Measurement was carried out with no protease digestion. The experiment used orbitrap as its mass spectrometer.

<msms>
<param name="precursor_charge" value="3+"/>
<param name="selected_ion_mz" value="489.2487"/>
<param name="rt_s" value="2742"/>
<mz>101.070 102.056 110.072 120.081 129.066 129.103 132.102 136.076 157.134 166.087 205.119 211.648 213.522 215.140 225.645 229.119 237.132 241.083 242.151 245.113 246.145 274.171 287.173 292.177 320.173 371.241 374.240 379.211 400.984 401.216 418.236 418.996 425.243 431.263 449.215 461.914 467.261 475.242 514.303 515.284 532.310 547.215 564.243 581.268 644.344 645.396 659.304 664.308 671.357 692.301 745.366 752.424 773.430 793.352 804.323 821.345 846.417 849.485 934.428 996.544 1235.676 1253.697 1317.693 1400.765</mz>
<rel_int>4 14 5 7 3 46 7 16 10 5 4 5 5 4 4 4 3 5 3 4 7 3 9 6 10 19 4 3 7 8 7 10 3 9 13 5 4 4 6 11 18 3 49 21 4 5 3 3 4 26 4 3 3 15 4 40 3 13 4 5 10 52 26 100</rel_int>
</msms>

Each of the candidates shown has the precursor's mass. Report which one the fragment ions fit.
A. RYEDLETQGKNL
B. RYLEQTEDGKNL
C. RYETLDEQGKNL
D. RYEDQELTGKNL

(D)

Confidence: 99%
Marked peaks: y(1) = 132.102 | y(2) = 246.145 | y(3) = 374.240 | y(4) = 431.263 | y(5) = 532.310 | y(6) = 645.396 | b(2) = 320.173 | b(3) = 449.215 | b(4) = 564.243 | b(5) = 692.301 | b(6) = 821.345 | b(7) = 934.428 | y(2)-NH3 = 229.119 | y(5)-H2O = 514.303 | y(5)-NH3 = 515.284 | y(7)-NH3^2 = 379.211 | b(4)-NH3 = 547.215 | b(6)-NH3 = 804.323 | b(11)-NH3^2 = 659.304 | a(2) = 292.177 | a(5) = 664.308 | a(6) = 793.352 | internal TGK = 287.173 | internal TGKN = 401.216 | immonium Q = 101.070 | immonium E = 102.056 | immonium Y = 136.076